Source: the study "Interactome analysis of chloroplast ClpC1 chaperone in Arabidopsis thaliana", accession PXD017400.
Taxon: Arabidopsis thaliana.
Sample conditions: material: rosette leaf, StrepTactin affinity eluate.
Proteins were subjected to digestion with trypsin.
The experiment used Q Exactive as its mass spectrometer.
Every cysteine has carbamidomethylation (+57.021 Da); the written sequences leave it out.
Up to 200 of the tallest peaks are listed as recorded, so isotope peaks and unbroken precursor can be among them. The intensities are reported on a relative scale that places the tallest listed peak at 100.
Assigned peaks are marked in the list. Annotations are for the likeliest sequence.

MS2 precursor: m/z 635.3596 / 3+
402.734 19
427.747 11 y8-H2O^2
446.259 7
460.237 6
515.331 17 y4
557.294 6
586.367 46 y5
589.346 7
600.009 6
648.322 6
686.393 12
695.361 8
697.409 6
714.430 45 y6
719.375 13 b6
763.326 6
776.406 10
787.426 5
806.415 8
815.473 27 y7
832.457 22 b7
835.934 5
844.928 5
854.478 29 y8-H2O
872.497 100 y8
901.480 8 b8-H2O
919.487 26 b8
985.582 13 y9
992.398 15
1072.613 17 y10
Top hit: FKKDEAISIGTQALNLR
Match probability: 99%
Molecular formula: C84H142N24O26; Theoretical neutral mass: 1903.0527 Da; Share of listed intensity explained: 73%; Bonds covered: 8 of 16; Residues whose order the peaks leave open: F1-A6, L14-R17